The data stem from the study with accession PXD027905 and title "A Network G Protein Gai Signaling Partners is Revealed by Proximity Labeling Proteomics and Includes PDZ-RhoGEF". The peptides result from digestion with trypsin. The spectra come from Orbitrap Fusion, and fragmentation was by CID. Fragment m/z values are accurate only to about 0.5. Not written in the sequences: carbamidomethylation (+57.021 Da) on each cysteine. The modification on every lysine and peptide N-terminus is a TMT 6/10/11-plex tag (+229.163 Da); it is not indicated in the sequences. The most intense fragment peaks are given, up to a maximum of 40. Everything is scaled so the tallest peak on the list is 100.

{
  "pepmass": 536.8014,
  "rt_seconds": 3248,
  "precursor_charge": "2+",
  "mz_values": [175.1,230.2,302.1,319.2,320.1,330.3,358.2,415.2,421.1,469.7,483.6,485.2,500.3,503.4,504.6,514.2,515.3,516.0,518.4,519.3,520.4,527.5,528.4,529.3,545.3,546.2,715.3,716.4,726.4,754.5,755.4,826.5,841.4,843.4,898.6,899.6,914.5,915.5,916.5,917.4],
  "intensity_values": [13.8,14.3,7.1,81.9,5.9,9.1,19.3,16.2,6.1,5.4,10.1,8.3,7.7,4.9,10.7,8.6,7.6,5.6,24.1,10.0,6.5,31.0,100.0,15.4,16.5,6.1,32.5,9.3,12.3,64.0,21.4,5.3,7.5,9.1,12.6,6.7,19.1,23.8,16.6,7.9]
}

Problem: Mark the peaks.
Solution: {"175.1": "y1", "302.1": "y3-NH3", "319.2": "y3", "330.3": "a1", "358.2": "b1 or y7++", "415.2": "b2", "500.3": "a3", "527.5": "precursor-H2O++", "528.4": "b3", "529.3": "b3 isotope", "545.3": "y5", "546.2": "y5 isotope", "715.3": "y7", "716.4": "y7 isotope", "754.5": "b5", "755.4": "b5 isotope", "841.4": "b6", "898.6": "b7", "899.6": "b7 isotope"}

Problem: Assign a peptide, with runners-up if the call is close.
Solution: {"QGLPESGR": 0.99}